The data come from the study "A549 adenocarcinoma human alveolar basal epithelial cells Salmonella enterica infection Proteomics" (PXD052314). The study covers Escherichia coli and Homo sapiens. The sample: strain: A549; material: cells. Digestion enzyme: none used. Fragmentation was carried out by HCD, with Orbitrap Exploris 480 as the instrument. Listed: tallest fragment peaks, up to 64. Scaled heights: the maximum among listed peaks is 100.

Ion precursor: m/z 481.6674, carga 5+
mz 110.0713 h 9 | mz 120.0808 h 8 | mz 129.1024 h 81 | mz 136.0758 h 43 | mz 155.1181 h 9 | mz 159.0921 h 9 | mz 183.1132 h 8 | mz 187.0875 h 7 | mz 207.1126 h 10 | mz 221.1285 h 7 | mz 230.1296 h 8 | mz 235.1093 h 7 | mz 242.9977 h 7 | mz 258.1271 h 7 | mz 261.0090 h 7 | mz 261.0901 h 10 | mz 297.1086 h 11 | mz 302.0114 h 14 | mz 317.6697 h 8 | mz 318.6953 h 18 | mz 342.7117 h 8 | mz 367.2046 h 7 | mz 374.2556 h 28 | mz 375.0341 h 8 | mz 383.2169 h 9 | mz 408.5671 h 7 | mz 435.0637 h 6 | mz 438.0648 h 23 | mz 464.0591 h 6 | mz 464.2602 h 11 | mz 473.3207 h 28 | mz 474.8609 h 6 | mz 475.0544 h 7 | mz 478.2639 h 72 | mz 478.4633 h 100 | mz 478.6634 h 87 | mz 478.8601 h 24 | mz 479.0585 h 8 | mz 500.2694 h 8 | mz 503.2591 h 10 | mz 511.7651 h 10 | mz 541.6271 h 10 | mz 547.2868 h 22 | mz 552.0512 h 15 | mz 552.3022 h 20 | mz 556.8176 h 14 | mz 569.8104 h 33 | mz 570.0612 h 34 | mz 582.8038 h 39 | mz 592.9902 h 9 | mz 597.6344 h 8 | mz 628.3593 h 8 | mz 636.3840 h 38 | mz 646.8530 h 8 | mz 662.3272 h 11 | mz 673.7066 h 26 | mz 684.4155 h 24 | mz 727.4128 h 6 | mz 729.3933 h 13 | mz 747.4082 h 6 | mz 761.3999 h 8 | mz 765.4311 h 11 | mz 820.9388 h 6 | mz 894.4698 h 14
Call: KAWGGKKENLKAAQEEYVKRA
How sure: 99%
PTMs: none | Chemical formula: C107H174N32O31 | Monoisotopic mass: 2403.3023 Da | Explained intensity: 57% | Bonds covered: 12 of 20 | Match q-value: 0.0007 | Precursor neutral mass: 2403.301 Da
Annotation: 374.2556 y3; 473.3207 y4; 636.3840 y5; 318.6953 y5²⁺; 765.4311 y6; 383.2169 y6²⁺; 894.4698 y7; 511.7651 y8²⁺; 547.2868 y9²⁺; 582.8038 y10²⁺; 646.8530 y11²⁺; 592.9902 y15³⁺; 673.7066 y18³⁺; 500.2694 b5; 628.3593 b6; 556.8176 b10²⁺; 747.4082 y6-H2O; 503.2591 y8-NH3²⁺; 183.1132 b2-NH3; 478.2639 parent-NH3⁵⁺; 136.0758 imm Y; 159.0921 imm W; 478.4633 parent-NH3⁵⁺ M+1; 478.6634 parent-NH3⁵⁺ M+2; 478.8601 parent-NH3⁵⁺ M+3